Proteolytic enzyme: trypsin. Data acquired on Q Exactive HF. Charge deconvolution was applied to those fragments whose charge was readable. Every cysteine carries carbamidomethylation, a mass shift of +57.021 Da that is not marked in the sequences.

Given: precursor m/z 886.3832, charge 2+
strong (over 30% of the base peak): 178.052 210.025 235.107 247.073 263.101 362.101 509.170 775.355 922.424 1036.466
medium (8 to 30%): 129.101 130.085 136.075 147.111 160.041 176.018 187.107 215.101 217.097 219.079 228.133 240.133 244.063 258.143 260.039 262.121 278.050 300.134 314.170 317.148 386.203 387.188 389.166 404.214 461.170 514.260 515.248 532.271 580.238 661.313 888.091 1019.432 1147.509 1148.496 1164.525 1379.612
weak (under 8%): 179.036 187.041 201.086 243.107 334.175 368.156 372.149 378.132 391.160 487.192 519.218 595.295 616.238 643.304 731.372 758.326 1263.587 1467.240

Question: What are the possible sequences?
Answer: FDMDVQNFNEQQEK 99%

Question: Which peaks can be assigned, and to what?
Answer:
y1+ +K	147.11
y3+ +QE	404.21
y4+ +Q	532.27
y5+ +E	661.31
y6+ +N	775.36
y7+ +F	922.42
y8+ +N	1036.47
y9+ +Q	1164.53
y10+ +V	1263.59
b2+ +FD	263.10
b4+ +MD	509.17
y1-H2O+	129.10
y1-NH3+	130.09
y2-H2O+	258.14
y3-H2O+	386.20
y3-NH3+	387.19
y4-H2O+	514.26
y4-NH3+	515.25
y5-H2O+	643.30
y6-NH3+	758.33
y8-NH3+	1019.43
a2+	235.11
internal DV-CO	187.11
internal DV	215.10
internal DM-CO	219.08
internal VQ	228.13
internal QN	243.11
internal DM	247.07
internal DMD	362.10
internal NEQ	372.15
internal FNE	391.16
internal DMDV	461.17
internal FNEQ	519.22

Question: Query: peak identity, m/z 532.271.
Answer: Peak at m/z 532.271, assigned y4+: the last 4 residues (QQEK), charge 1+.

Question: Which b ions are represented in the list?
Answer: b2 and b4.